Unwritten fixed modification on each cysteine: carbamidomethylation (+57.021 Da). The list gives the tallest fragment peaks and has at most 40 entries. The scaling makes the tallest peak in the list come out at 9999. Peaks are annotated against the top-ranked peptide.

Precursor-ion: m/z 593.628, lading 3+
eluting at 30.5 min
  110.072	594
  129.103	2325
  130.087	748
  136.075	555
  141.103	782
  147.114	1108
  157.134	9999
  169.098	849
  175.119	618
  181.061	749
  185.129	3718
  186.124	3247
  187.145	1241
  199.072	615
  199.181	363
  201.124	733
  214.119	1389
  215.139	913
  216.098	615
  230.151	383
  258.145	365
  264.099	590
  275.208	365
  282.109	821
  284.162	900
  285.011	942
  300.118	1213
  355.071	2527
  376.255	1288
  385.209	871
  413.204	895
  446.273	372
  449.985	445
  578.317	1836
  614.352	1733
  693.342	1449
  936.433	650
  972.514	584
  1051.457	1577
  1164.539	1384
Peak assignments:
147.114 y1
275.208 y2
376.255 y3
578.317 y5
693.342 y6
936.433 y8
1051.457 y9
1164.539 y10
185.129 b2
129.103 y1-H2O
130.087 y1-NH3
157.134 a2
187.145 int(TI-CO)
215.139 int(TI)
230.151 int(TK)
First choice: ALESTILDNEDSDTKK
Conf.: 0.99
Mods: none
Elemental formula: C73H123N19O32
Protein's organism: Homo sapiens
Measured neutral mass: 1777.862 Da
Order not fixed by the main ion series: A1-L2, E3-I6, N9-E10, S12-D13

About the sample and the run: Source organism: Homo sapiens. The spectra were recorded with HCD fragmentation.